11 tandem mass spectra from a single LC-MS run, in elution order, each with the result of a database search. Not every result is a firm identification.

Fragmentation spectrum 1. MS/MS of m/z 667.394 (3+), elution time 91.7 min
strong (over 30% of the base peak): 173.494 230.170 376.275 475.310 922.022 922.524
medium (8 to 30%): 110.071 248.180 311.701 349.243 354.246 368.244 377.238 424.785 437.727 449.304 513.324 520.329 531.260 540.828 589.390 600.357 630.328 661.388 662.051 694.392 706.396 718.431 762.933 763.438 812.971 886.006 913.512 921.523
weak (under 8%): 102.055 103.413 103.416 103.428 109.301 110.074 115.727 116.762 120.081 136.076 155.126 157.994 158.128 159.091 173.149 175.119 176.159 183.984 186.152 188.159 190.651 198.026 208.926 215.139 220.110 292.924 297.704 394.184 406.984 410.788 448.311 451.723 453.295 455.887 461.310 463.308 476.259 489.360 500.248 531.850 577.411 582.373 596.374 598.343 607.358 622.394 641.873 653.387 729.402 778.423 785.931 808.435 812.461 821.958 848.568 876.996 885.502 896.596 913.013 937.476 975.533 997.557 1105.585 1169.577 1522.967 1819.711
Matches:
1. [+229.1629]-FVLEQEEYK[+229.1629]K[+229.1629]	firm, 99%
Modifications: a TMT 6/10/11-plex tag on the N-terminus, a TMT 6/10/11-plex tag on K9 and a TMT 6/10/11-plex tag on K10
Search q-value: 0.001
Observed mass: 1999.160 Da
Fragment annotation: imm E 102.055, imm F 120.081, imm Y 136.076, intact tag 230.170, a1 349.243, y1 376.275, b1 377.238, a2 448.311, y4++ 513.324, b3 589.390, y6++ 641.873, prec-H2O+++ 661.388, y7++ 706.396, b4 718.431, y8++ 762.933, y8++ isotope 763.438, y3 896.596, b6 975.533

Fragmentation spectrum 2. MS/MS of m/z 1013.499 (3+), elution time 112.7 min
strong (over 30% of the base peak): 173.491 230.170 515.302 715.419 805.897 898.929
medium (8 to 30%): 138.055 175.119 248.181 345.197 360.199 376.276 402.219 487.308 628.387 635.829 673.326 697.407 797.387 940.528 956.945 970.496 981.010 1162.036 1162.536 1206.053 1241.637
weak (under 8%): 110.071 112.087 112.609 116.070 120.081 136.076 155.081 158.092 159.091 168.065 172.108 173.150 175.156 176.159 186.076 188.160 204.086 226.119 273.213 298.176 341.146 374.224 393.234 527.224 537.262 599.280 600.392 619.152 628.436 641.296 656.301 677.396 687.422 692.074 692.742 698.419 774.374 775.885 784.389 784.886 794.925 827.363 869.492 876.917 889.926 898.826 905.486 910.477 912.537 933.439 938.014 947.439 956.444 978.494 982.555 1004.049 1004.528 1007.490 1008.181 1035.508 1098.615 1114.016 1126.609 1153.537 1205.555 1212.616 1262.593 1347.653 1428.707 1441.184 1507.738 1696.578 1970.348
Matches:
1. [+229.1629]-DGLLSPGAWN[+0.9840]GEPGGEGSRPVTPSEGAGR via the M+1 peak	good, 90%
Modifications: a TMT 6/10/11-plex tag on the N-terminus and deamidation on N10
Observed mass: 3037.475 Da (M+1 peak)
Fragment annotation: imm R-NH3 112.087, int PG 155.081, y1-NH3 158.092, imm W 159.091, y1 175.119, int PGA 226.119, intact tag 230.170, int LSP 298.176, int GEPG 341.146, b1 345.197, y4 360.199, a2 374.224, b2 402.219, a3 487.308, b3 515.302, int PGAWN[+0.9840] 527.224, a4 600.392, b4 628.387, y13++ 635.829, y7-NH3 656.301, y7 673.326, a5 687.422, b5-H2O 697.407, b5 715.419, y8 774.374, y17-NH3++ 797.387, y17++ 805.897, b7 869.492, y19-H2O++ 889.926, y19++ 898.929, a8 912.537, b8 940.528, y20-H2O++ 947.439, y20++ 956.444, y20++ isotope 956.945, y10 970.496, prec-NH3+++ 1007.490, a9 1098.615, b9 1126.609, y24++ 1162.036, y24++ isotope 1162.536, y25++ 1205.555, y25++ isotope 1206.053, b10 1241.637, b13-NH3 1507.738

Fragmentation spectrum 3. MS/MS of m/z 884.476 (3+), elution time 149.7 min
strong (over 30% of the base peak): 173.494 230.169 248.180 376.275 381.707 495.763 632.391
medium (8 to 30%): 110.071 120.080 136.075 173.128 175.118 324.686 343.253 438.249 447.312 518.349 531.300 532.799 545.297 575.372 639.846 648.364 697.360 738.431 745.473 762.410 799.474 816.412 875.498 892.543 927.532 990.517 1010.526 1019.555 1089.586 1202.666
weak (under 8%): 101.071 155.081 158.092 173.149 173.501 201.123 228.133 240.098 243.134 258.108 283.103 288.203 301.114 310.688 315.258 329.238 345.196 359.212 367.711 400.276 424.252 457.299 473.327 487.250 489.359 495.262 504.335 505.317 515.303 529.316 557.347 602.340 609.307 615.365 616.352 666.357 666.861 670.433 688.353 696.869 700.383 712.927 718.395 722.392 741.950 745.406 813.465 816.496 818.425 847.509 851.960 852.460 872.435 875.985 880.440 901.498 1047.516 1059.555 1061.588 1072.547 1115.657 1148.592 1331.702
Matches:
1. [+229.1629]-LGE[-18.0106]HNIDVLEGNEQFINAAK[+229.1629]	tentative, 60%
Observed mass: 2650.406 Da
Fragment annotation: imm Q 101.071, imm H 110.071, imm F 120.080, int NI 228.133, intact tag 230.169, int EQ-H2O 240.098, int LE 243.134, int EQ 258.108, int EGN-H2O 283.103, int EGN 301.114, a1 315.258, b4++ 324.686, b1 343.253, y1 376.275, b5++ 381.707, b2 400.276, b6++ 438.249, y2 447.312, b7-NH3++ 487.250, b7++ 495.763, y3 518.349, b8++ 545.297, y4-NH3 615.365, y4 632.391, b4 648.364, b10++ 666.357, b10++ isotope 666.861, y5 745.473, b5 762.410, b13++ 816.412, b6 875.498, b14++ 880.440, y6 892.543, b7 990.517, b16++ 1010.526, a8 1061.588, b8 1089.586, b9 1202.666, b10 1331.702

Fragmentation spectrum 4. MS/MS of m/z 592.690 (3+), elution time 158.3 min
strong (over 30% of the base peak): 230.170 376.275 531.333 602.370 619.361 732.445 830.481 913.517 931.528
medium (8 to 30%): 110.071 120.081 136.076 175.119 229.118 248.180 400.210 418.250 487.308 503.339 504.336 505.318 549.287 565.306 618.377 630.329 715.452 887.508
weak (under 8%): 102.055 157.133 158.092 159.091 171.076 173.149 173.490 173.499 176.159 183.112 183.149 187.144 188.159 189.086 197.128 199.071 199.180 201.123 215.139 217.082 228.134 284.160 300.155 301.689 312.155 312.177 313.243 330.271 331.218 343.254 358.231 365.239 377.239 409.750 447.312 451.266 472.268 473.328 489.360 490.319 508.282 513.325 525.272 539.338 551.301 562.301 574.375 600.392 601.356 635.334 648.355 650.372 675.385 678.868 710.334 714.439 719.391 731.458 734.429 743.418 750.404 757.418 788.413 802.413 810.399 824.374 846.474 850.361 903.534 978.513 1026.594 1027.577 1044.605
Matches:
1. [+229.1629]-TSIAIDTIINQ[+0.9840]K[+229.1629]	fair, 65%
2. [+229.1629]-TSIAIDTIIN[+0.9840]QK[+229.1629]	speculative, 30%
Observed mass: 1775.048 Da
Fragment annotation, taking the likeliest candidate: int SI-H2O 183.112, int TI-CO 187.144, int DT-CO 189.086, int TI-H2O 197.128, int DT-H2O 199.071, int SI 201.123, int TI 215.139, int DT 217.082, int IN 228.134, int ID 229.118, intact tag 230.170, int AID 300.155, b1 331.218, y1 376.275, b2 418.250, y2-H2O 487.308, a3 503.339, y2 505.318, b3-H2O 513.325, b3 531.333, a4 574.375, b4 602.370, y3 619.361, y4-H2O 714.439, b5 715.452, y4 732.445, b6 830.481, a7 903.534, b7-H2O 913.517, b7 931.528, b8-H2O 1026.594, b8 1044.605

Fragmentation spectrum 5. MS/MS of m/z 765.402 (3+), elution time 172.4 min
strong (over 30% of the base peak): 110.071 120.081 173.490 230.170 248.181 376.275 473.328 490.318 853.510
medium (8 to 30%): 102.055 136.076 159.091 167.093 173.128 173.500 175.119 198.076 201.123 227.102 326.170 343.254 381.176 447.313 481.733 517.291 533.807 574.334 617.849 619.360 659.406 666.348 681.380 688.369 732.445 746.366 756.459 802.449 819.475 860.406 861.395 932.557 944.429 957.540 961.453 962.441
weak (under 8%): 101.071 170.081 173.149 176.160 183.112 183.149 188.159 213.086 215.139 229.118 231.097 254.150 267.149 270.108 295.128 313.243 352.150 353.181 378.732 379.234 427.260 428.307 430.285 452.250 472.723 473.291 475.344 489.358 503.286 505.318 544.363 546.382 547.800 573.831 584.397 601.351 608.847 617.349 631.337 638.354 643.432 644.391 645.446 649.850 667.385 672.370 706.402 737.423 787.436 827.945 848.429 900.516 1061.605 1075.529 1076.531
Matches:
1. [+229.1629]-WNTDN[+0.9840]TLGTEISLENK[+229.1629]	firm, 98%
Modifications: a TMT 6/10/11-plex tag on the N-terminus, deamidation on N5 and a TMT 6/10/11-plex tag on K16
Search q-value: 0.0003
Observed mass: 2293.184 Da
Fragment annotation: imm E 102.055, imm W 159.091, intact tag 230.170, y1 376.275, y2-NH3 473.291, y2 490.318, y3-H2O 601.351, y3 619.360, b3 631.337, y4 732.445, b4 746.366, y5-NH3 802.449, y5 819.475, b5 861.395, y6 932.557, b6-H2O 944.429, b6 962.441, y7 1061.605, b7 1075.529, b7 isotope 1076.531

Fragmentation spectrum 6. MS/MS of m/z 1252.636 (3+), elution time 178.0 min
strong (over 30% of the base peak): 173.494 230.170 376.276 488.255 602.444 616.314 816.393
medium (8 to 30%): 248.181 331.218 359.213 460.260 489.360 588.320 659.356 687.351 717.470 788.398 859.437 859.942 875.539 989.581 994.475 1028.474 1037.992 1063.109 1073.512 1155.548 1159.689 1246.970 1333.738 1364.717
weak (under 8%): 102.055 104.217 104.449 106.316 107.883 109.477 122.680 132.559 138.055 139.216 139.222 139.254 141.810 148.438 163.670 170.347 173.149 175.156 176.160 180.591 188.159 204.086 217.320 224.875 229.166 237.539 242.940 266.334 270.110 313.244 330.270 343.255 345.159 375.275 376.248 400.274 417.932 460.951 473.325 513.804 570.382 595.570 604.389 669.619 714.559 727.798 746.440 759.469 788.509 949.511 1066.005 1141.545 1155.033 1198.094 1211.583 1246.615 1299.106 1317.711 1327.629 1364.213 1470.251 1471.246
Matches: no peptide assigned
Observed mass: 3754.886 Da

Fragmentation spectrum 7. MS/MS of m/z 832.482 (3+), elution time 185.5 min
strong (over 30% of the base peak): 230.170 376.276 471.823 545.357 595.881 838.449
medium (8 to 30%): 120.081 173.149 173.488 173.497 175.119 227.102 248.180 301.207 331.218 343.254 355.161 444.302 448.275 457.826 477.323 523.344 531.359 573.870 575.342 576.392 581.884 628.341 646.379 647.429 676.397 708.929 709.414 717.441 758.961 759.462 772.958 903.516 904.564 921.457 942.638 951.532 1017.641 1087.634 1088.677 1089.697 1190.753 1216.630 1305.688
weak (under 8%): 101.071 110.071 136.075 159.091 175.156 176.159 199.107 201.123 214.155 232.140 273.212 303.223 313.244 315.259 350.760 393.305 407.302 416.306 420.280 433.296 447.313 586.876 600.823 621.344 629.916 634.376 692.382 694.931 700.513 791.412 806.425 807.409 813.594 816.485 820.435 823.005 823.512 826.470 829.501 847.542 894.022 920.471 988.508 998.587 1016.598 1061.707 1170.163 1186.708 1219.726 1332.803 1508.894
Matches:
1. [+229.1629]-IK[+229.1629]IEFTPEQIEE[+57.0215]FK[+229.1629]	good, 90%
Modifications: a TMT 6/10/11-plex tag on the N-terminus, a TMT 6/10/11-plex tag on K2, carbamidomethylation on E12 and a TMT 6/10/11-plex tag on K14
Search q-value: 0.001
Observed mass: 2494.424 Da
Fragment annotation: imm Q 101.071, imm F 120.081, intact tag 230.170, a1 315.259, b1 343.254, b2++ 350.760, int PEQ 355.161, y1 376.276, b3++ 407.302, b4++ 471.823, y2 523.344, b5++ 545.357, b6-H2O++ 586.876, b6++ 595.881, y3-NH3 692.382, b2 700.513, b8++ 708.929, y3 709.414, b9++ 772.958, b3 813.594, y4-H2O 820.435, b10++ 829.501, y4 838.449, b11++ 894.022, b4 942.638, y5 951.532, a5 1061.707, b5 1089.697, b6 1190.753, y8 1305.688

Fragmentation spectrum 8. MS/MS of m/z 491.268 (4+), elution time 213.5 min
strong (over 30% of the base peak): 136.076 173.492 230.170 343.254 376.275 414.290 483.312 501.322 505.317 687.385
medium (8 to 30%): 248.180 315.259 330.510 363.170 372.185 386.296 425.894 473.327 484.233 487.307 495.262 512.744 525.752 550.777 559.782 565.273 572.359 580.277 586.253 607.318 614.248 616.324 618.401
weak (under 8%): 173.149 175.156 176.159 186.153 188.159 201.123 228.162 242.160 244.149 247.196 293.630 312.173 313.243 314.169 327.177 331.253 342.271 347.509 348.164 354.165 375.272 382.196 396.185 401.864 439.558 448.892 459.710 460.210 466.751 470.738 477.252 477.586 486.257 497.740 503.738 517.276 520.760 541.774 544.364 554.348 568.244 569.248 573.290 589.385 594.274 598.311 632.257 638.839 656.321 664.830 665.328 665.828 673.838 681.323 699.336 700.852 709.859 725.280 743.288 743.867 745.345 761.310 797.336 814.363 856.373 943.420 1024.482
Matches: unassigned
Observed mass: 1961.043 Da

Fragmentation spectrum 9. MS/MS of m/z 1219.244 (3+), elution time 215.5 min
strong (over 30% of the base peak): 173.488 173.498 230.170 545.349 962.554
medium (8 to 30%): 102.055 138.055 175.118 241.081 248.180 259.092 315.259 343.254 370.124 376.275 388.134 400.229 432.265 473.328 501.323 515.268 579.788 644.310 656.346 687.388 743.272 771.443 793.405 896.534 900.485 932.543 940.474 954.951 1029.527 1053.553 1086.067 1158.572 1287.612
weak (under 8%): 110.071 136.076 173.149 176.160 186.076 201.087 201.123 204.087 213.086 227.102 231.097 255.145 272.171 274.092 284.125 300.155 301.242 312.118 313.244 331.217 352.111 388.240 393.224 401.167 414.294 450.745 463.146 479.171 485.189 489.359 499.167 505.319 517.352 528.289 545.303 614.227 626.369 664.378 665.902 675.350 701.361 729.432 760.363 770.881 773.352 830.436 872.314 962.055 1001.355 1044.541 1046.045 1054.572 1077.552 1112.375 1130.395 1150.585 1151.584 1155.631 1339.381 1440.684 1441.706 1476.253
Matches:
1. [+229.1629]-TTIPEEEEEEEEAAEVAVEEELFHQQGAPR via the M+1 peak	firm, 99%
Modifications: a TMT 6/10/11-plex tag on the N-terminus
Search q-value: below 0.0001
Organism: Sus scrofa
Observed mass: 3654.710 Da (M+1 peak)
Fragment annotation: imm E 102.055, imm H 110.071, y1 175.118, intact tag 230.170, y2-NH3 255.145, y2 272.171, int AEV 300.155, b1 331.217, int EEE-H2O 370.124, int EEE 388.134, y4 400.229, int EEAA 401.167, b2 432.265, int PEEE 485.189, a3 517.352, y5 528.289, b3 545.349, int PEEEE 614.227, y6 656.346, int PEEEEE 743.272, b5 771.443, y7 793.405, b6 900.485, y8 940.474, b7 1029.527, y9 1053.553, b8 1158.572, b9 1287.612, y12 1440.684

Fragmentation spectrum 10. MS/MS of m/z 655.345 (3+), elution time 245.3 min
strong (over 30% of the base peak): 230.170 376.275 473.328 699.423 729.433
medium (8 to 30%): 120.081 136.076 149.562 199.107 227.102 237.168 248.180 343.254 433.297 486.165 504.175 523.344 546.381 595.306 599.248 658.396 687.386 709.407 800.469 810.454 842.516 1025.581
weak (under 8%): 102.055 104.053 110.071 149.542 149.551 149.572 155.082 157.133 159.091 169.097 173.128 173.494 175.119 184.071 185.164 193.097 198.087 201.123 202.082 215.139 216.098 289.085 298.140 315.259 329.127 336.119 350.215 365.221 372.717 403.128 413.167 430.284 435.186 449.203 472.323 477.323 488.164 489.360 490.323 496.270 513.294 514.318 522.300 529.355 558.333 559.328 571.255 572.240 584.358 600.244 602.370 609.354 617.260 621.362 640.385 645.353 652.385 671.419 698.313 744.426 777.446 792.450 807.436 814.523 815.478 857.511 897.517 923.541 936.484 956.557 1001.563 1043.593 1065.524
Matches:
1. [+229.1629]-LFMWEEPEIQAALR via the M+2 peak	good, 85%
Modifications: a TMT 6/10/11-plex tag on the N-terminus
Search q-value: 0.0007
Observed mass: 1963.013 Da (M+2 peak)
Fragment annotation: imm E 102.055, imm M 104.053, imm F 120.081, imm W 159.091, y1 175.119, intact tag 230.170, a1 315.259, b1 343.254, y4 430.284, b2 490.323, y5 558.333, b3 621.362, y6 671.419, y7 800.469, b4 807.436, y8 897.517, b5 936.484, b6 1065.524

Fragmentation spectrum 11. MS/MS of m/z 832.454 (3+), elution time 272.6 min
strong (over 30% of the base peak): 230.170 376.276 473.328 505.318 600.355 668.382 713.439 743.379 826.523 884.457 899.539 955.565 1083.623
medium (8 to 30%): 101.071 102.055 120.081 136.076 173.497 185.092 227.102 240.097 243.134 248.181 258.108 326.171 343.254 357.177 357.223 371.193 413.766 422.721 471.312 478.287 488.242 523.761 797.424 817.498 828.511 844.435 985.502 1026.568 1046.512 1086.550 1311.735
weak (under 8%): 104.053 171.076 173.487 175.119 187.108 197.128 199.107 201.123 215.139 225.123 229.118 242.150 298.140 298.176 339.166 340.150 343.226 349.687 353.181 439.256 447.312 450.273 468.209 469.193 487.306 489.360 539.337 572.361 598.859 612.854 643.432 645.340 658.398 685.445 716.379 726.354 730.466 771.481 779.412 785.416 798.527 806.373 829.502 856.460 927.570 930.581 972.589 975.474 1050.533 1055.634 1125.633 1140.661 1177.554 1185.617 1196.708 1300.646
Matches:
1. [+229.1629]-QDATAQMAMLQFISSGLPK[+229.1629]	firm, 98%
Modifications: a TMT 6/10/11-plex tag on the N-terminus and a TMT 6/10/11-plex tag on K19
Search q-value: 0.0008
Observed mass: 2494.340 Da
Fragment annotation: imm Q 101.071, imm M 104.053, imm F 120.081, intact tag 230.170, y5-NH3++ 357.223, y1 376.276, y2 473.328, y4 643.432, b4 645.340, y5-NH3 713.439, b5 716.379, y5 730.466, y6 817.498, b6 844.435, y7 930.581, b7 975.474, b8 1046.512, b9 1177.554

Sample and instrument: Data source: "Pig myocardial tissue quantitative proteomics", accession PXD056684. The specimen is from Sus scrofa domesticus. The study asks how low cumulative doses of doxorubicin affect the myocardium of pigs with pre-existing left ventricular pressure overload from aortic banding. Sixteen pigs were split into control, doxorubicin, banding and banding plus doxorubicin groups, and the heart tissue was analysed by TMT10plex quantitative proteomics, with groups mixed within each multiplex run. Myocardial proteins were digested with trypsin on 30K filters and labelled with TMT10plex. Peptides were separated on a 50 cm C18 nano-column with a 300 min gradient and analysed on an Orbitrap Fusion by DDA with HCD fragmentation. Sample details: strain: Large White; material: myocardial tissue. Digested with trypsin. The peptide ions were fragmented by HCD; the mass spectrometer was Orbitrap Fusion.